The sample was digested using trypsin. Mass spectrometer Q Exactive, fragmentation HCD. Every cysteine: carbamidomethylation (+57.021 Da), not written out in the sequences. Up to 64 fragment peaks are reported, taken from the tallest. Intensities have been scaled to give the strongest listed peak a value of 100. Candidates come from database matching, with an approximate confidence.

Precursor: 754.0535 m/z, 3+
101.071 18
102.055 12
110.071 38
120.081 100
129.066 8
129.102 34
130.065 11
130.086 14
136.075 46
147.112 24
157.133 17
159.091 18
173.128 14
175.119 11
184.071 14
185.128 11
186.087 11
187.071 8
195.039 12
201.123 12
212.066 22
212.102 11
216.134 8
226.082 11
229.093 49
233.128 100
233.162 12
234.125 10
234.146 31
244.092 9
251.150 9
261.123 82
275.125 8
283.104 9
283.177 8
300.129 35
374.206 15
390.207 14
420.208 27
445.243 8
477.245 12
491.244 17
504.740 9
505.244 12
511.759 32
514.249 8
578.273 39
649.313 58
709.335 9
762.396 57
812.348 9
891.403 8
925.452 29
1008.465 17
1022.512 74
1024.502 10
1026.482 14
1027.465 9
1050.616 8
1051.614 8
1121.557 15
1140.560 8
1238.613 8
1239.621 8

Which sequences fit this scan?
NNAMLMHLTLVPYIASAGESK, 0.99

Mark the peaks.
y1 147.112 | y2 234.146 | y4 420.208 | y5 491.244 | y6 578.273 | y7 649.313 | y8 762.396 | y10 1022.512 | y10^2+ 511.759 | b2 229.093 | b3 300.129 | b7 812.348 | b9 1026.482 | y1-H2O 129.102 | y1-NH3 130.086 | y2-H2O 216.134 | b2-NH3 212.066 | b3-NH3 283.104 | b9-H2O 1008.465 | b9-H2O^2+ 504.740 | b10-H2O 1121.557 | int(AG-CO) 101.071 | int(AG) 129.066 | int(IA-CO) 157.133 | int(IA) 185.128 | int(NA) 186.087 | int(GE) 187.071 | int(PY-CO) 233.128 | int(HL) 251.150 | int(PY) 261.123 | int(PYI) 374.206 | int(PYIA) 445.243 | Imm-E 102.055 | Imm-H 110.071 | Imm-Y 136.075

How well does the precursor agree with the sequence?
The theoretical m/z is 754.0537, which gives an error of -0.2 ppm.

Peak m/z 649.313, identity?
m/z: 649.313 | Ion: y7 | Description: the last 7 residues (ASAGESK), charge 1+

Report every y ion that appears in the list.
y1, y2, y4, y5, y6, y7, y8 and y10.

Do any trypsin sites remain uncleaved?
None were missed.